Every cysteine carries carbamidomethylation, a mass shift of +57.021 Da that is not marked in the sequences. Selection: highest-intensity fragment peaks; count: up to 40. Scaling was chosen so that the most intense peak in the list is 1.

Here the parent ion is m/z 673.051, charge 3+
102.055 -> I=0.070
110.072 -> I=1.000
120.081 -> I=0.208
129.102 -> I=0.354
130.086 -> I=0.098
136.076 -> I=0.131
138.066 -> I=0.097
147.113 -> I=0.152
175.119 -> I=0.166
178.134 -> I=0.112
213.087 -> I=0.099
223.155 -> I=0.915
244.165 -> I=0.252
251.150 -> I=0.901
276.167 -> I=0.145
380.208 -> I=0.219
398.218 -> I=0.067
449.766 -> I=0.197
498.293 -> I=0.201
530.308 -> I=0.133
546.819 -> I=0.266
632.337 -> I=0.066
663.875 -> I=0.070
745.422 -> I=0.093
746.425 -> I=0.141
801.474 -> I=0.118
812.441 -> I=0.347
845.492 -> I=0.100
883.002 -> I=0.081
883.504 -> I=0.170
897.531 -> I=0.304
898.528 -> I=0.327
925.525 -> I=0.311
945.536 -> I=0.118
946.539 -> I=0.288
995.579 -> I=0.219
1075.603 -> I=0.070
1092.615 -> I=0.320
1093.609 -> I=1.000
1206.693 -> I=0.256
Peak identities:
136.076 Y immonium
175.119 y1
449.766 y7²⁺
498.293 y8²⁺
530.308 b4
546.819 y9²⁺
801.474 y6
812.441 b7
897.531 a8
898.528 y7
925.525 b8
995.579 y8
1075.603 y9-NH3
Best match: RPYLPGQLPPPPLYRPR, very likely
Molecular formula: C96H149N27O21 | Matched intensity: 27% | Backbone bonds with an ion: 7 of 16 | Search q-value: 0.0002 | Taxon: Homo sapiens | Precursor neutral mass: 2016.131 Da | Residues whose order the peaks leave open: R1-L4, P5-Q7, P12-P16
Probably co-isolated: HLFTVLVQETR (2+), giving b2 251.150, y2 276.167, b3 398.218, y5 632.337, y6 745.422, y8 945.536

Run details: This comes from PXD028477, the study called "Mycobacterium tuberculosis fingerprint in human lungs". The study's record names Homo sapiens and Mycobacterium tuberculosis H37Rv. Experimental condition: material: exhaled breath condensate; extract: total protein, trypsin digest. Cleaved with trypsin. Acquisition was done on Q Exactive HF-X.